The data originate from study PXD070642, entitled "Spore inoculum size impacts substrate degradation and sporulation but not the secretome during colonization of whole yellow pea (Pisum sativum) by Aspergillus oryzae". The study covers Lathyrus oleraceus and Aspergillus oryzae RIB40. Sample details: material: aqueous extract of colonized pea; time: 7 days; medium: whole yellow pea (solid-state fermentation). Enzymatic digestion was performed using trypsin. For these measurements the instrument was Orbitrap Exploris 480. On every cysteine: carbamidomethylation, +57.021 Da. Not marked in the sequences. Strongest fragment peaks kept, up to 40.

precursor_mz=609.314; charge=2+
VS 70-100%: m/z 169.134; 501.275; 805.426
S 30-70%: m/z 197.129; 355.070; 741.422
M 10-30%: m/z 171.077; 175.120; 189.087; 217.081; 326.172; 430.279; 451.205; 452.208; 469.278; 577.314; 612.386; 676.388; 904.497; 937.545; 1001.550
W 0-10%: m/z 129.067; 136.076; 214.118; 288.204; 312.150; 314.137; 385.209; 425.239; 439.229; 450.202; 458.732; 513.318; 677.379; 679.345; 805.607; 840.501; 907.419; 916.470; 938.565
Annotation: int(PV-CO) = 169.134 | y1 = 175.120 | a2 = 189.087 | int(PV) = 197.129 | b2 = 217.081 | y2 = 288.204 | b3 = 314.137 | int(PVE) = 326.172 | int(PVEV) = 425.239 | y4 = 430.279 | y9-CH4SO++ = 469.278 | y9++ = 501.275 | y5-CH4SO = 513.318 | y5 = 577.314 | y6-CH4SO = 612.386 | y6 = 676.388 | y7 = 805.426 | y8-CH4SO = 840.501 | y8 = 904.497 | y9-CH4SO = 937.545 | y9 = 1001.550
Call: TDPVEVM(ox)AALR
Assignment confidence: 0.99
PTMs: oxidation on M7
Calculated mass: 1216.6122 Da
Bonds covered: 8 of 10
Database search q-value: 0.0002
Source protein: hydroxyacylglutathione hydrolase (AO090120000408, Q2U626)
Species: Aspergillus oryzae
Residues whose order the peaks leave open: T1-D2